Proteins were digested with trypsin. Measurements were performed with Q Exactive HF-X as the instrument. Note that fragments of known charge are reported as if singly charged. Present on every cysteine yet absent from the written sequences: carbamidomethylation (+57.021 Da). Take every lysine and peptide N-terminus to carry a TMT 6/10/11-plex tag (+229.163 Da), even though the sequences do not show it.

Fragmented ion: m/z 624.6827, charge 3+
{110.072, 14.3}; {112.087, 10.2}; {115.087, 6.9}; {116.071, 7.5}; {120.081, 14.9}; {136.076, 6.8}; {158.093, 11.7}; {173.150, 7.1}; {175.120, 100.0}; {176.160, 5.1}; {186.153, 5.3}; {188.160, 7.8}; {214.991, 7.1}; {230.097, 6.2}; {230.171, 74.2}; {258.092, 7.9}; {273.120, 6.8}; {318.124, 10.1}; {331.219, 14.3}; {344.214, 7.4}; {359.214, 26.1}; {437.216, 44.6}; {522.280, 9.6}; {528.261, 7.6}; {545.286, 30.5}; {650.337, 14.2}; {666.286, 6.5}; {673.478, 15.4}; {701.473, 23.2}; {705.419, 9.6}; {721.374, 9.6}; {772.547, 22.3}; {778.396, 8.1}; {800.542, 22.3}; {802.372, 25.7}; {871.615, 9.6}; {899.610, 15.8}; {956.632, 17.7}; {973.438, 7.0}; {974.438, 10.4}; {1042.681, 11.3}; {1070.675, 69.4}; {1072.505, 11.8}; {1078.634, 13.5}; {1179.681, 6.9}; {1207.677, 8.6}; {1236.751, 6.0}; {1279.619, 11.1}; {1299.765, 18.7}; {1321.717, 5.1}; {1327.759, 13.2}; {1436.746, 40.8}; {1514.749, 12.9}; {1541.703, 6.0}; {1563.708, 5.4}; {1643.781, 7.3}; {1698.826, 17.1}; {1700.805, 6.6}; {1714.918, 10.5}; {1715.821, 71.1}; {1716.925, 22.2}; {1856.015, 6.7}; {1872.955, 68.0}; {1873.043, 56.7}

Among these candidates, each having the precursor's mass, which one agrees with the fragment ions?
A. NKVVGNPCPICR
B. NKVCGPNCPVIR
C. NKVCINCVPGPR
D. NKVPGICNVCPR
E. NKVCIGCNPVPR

Best fit: A
Matches among the b and y ions: 12 for A, 5 for B, 5 for C, 5 for D and 5 for E.

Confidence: almost certain
Peaks accounted for: 175.12: y1 +R | 545.29: y4 +PIC | 802.37: y6 +PC | 973.44: y8 +GN | 1072.51: y9 +V | 344.21: b1 +N | 701.47: b2 +K | 800.54: b3 +V | 899.61: b4 +V | 956.63: b5 +G | 1070.68: b6 +N | 1327.76: b8 +PC | 158.09: y1-NH3 | 318.12: y2-NH3 | 528.26: y4-NH3 | 673.48: a2 | 772.55: a3 | 871.62: a4 | 1042.68: a6 | 1299.77: a8 | 112.09: imm R-NH3 | 230.17: intact tag